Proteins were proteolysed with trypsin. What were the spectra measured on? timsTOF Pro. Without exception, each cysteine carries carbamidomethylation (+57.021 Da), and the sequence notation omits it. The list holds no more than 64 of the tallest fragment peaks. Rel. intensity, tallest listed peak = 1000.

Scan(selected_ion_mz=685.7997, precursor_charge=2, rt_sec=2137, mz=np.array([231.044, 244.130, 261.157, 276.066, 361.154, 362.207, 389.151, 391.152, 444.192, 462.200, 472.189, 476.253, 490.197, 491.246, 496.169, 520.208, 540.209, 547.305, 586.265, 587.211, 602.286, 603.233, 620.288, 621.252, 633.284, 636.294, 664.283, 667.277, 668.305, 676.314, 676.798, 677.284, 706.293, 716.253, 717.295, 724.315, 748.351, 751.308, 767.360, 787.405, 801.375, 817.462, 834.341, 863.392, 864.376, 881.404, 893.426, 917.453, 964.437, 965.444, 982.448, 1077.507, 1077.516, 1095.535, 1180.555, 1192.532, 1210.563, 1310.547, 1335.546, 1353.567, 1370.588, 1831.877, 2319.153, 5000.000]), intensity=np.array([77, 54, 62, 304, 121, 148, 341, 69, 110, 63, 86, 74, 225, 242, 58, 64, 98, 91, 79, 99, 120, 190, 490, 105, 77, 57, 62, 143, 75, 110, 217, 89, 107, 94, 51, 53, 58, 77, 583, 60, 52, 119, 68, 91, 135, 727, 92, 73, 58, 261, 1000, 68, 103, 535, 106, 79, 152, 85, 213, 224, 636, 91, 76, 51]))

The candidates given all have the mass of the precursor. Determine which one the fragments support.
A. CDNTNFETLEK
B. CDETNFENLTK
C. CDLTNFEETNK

Option: C; peptide: CDLTNFEETNK.

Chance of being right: 99%
Matched peaks: {"244.130": "y_2-NH3", "261.157": "y_2", "276.066": "b_2", "361.154": "a_3", "362.207": "y_3", "389.151": "b_3", "462.200": "a_4", "472.189": "b_4-H2O", "476.253": "int. LTNF", "490.197": "b_4", "491.246": "y_4", "520.208": "int. NFEE", "587.211": "b_5-NH3", "602.286": "y_5-H2O", "620.288": "y_5", "676.798": "precursor-H2O²⁺", "677.284": "precursor-NH3²⁺", "751.308": "b_6", "767.360": "y_6", "863.392": "y_7-H2O", "864.376": "y_7-NH3", "881.404": "y_7", "964.437": "y_8-H2O", "982.448": "y_8", "1077.516": "y_9-H2O", "1095.535": "y_9", "1210.563": "y_10", "1370.588": "precursor"}